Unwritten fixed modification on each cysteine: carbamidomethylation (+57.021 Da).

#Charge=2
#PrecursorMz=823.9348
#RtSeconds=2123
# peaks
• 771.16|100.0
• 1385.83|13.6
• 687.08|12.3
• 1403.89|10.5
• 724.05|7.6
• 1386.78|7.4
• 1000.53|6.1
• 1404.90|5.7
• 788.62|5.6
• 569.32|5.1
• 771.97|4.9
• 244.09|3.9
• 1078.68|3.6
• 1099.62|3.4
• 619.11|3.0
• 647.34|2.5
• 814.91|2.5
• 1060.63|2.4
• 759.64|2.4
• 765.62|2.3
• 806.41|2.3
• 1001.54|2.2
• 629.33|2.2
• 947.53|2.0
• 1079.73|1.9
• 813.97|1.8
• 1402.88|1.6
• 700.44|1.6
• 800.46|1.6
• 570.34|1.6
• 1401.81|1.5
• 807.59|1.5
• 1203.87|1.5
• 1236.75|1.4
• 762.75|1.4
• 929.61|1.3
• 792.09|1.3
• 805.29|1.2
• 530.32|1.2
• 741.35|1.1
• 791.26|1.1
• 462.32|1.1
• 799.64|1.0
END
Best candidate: EAPIHVSNVMPLDPK
Assignment confidence: 99%
Also possible: none
Modifications: none | Mass error: +3.2 ppm | Share of listed intensity explained: 35% | Bond coverage: 8 of 14 | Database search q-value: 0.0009 | Protein: Large ribosomal subunit protein uL24 (rplX, P0CI78) | Protein positions: 60-74 | Species: Bacillus subtilis | Residues whose order the peaks leave open: P3-I4, S7-V9, P11-D13, P14-K15
Peak labels: y2 at 244.09, y5 at 569.32, y6 at 700.44, y9 at 1000.53, y10 at 1099.62, y11^2+ at 619.11, y13^2+ at 724.05, y14^2+ at 759.64, b6 at 647.34, b9 at 947.53, b10 at 1078.68, b13 at 1403.89, b5-H2O at 530.32, b6-H2O at 629.33, b10-H2O at 1060.63, b13-H2O at 1385.83, prec-H2O^2+ at 814.91, y5 13C at 570.34, y9 13C at 1001.54, b10 13C at 1079.73, b13 13C at 1404.90

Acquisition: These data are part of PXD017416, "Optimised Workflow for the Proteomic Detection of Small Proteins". Source organism: Bacillus subtilis subsp. subtilis str. 168. Conditions of this sample: strain: 168 trp+; material: cells (intracellular proteins); extract: Lys-C digest; method: LTQ Orbitrap Elite, CID. Fragmented using CID. Fragment m/z values are accurate only to about 0.5.